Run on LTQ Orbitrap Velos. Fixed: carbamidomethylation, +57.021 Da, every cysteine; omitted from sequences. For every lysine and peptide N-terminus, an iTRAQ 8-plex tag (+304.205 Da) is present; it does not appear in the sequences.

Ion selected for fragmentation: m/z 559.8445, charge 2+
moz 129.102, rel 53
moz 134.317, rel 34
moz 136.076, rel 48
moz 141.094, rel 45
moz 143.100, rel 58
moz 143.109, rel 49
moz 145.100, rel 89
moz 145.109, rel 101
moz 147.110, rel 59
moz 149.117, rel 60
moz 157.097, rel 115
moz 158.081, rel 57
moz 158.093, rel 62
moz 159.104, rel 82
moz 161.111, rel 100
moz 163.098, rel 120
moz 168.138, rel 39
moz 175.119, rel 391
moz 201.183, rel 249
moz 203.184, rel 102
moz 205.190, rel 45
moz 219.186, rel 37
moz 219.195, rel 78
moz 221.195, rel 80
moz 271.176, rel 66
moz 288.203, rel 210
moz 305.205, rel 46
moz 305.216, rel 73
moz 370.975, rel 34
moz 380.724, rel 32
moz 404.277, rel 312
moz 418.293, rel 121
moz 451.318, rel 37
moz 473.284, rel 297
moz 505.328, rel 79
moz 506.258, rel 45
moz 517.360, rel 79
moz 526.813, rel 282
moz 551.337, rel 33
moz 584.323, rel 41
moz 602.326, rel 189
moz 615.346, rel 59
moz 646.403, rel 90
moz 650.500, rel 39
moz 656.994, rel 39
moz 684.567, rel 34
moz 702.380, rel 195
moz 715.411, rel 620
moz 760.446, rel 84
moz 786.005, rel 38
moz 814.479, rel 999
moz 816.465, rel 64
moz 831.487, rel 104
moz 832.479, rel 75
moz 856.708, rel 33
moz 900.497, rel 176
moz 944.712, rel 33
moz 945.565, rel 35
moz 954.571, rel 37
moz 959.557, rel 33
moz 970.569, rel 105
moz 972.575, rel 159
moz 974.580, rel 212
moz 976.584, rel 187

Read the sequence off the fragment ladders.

The 2+ precursor ion, m/z 559.8445, has neutral mass 1117.674 Da.

In the y series, reading runs from the C-terminus and begins at water plus a proton (19.018):
y1 175.119: +156.101 = R
y2 288.203: +113.084 = L/I
y4 473.284: +185.081 = a mass that would fit A + N, or G + Q
y5 602.326: +129.042 = E
y6 715.411: +113.085 = L/I
MH+ - last y ion: 403.27 = V with the terminal +304.21

b series (read from the N-terminus; start 1.007, a proton):
b1 404.277: +403.270 = V with the terminal +304.21
b2 517.360: +113.083 = L/I
b3 646.403: +129.043 = E
b4 760.446: +114.043 = N
b5 831.487: +71.041 = A
Taking water and the last b ion from MH+ leaves 269.18 = a mass that would fit L/I + R

It matches VIENALR, which is 1117.676 Da by calculation. The ladders do not distinguish L from I.

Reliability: 0.99
Fragment assignments: 158.09 = y1-NH3; 175.12 = y1; 271.18 = y2-NH3; 288.20 = y2; 305.22 = whole tag; 404.28 = b1; 473.28 = y4; 517.36 = b2; 551.34 = precursor-NH3^2; 602.33 = y5; 646.40 = b3; 715.41 = y6; 760.45 = b4; 831.49 = b5; 832.48 = b5+i